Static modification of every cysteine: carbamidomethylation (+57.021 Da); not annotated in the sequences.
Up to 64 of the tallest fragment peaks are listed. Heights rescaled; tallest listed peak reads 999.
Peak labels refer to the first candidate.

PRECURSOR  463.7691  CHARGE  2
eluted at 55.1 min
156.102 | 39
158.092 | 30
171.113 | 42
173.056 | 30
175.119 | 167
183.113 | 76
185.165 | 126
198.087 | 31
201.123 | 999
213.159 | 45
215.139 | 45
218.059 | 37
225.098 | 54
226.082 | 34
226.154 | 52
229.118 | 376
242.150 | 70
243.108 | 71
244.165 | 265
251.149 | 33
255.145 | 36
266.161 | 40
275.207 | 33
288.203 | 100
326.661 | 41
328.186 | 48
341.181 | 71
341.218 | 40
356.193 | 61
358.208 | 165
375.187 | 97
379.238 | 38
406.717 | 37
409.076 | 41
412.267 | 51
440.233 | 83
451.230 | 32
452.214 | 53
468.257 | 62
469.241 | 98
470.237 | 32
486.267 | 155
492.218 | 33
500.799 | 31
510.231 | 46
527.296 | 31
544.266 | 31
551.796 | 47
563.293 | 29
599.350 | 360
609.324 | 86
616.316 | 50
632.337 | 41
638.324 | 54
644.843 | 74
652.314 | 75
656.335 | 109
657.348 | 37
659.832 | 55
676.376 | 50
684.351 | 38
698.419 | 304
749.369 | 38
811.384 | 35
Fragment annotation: y2+ = 244.165 | y3+ = 358.208 | y4+ = 486.267 | y5+ = 599.350 | y6+ = 698.419 | b2+ = 229.118 | b3+ = 328.186 | y2-H2O+ = 226.154 | y3-NH3+ = 341.181 | y4-H2O+ = 468.257 | y4-NH3+ = 469.241 | a2+ = 201.123 | int. LV-CO = 185.165 | int. LV = 213.159 | int. IQ = 242.150 | int. QN = 243.108 | int. VIQ = 341.218 | int. IQN = 356.193
Sequence: DLVIQNPK
Certainty: almost certain
Modifications: none
Molecular formula: C41H71N11O13
Bonds covered: 5 of 7
Order not shown by the fragments: D1-L2, P7-K8

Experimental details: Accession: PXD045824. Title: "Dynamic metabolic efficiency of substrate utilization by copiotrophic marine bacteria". Species listed for the study: Alteromonas macleodii and Ruegeria pomeroyi DSS-3. Conditions of this sample: strain: DSS-3; material: cells; medium: acetate. Digestion of the proteins employed trypsin. Spectra were acquired on Orbitrap Fusion.